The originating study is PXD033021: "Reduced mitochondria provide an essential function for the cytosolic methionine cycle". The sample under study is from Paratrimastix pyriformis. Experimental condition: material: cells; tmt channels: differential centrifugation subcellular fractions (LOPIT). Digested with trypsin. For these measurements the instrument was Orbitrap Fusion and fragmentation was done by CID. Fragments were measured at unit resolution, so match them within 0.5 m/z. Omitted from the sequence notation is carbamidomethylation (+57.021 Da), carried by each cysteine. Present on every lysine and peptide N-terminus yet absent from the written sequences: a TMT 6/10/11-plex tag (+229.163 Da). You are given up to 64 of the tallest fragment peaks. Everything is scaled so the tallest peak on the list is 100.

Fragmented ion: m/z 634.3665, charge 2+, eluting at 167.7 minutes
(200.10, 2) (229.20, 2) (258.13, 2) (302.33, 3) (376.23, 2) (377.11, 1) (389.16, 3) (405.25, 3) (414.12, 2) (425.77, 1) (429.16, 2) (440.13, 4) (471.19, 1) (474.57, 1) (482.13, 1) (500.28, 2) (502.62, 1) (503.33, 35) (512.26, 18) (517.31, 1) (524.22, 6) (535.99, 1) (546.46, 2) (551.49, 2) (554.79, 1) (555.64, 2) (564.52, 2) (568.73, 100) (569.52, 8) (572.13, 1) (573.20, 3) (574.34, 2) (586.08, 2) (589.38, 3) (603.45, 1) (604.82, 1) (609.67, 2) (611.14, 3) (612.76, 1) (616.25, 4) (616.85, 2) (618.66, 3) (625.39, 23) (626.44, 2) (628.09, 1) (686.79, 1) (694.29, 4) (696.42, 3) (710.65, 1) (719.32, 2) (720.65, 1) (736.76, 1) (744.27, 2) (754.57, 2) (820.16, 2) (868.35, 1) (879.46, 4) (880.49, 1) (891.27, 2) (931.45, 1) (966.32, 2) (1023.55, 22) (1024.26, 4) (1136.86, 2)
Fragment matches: 302.33 [y3], 389.16 [y4], 524.22 [b2], 625.39 [precursor-H2O^2+], 694.29 [b4], 744.27 [y9], 879.46 [b7], 880.49 [b7 isotope], 891.27 [y10], 966.32 [b8], 1023.55 [b9]
Top candidate: FFLGGGASGLL, 0.99
Modified residues: only the fixed ones
Molecular formula: C58[13C]4H95N12[15N]O15
Theoretical neutral mass: 1266.7175 Da
Precursor mass error: +0.7 ppm
Bonds covered: 6 of 10
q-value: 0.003
Termini: one end was not made by the enzyme
Residues the ladder does not order: L3-G4, G5-A7